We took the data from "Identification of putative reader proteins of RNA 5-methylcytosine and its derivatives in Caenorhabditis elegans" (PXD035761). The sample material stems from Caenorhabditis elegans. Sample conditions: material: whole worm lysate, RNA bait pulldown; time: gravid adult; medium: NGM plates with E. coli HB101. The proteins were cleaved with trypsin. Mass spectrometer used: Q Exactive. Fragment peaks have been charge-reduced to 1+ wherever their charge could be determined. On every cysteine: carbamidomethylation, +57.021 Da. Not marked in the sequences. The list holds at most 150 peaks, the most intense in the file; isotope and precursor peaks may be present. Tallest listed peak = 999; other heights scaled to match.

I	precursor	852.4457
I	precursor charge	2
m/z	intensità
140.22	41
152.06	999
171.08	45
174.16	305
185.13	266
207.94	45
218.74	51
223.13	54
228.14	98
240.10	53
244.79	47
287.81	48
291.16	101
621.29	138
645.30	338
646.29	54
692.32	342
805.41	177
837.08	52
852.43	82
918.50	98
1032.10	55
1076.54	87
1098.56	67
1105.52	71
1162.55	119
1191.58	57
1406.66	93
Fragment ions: 291.16 y3 +SGK; 621.29 y7; 692.32 y8 +A; 805.41 y9 +L; 918.50 y10 +L; 1076.54 y12 +GT; 1191.58 y13 +D; 1406.66 y15 +NT; 185.13 b2 +LA
Putative peptide: LAINTDGTLLASGDASGK
Probability: 99%
PTMs: none
Chemical formula: C71H122N20O28
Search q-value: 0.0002
Organism: Caenorhabditis elegans
Observed mass: 1702.877 Da
Order not shown by the fragments: L1-A2, N4-T5, G7-T8, S12-A15, S16-K18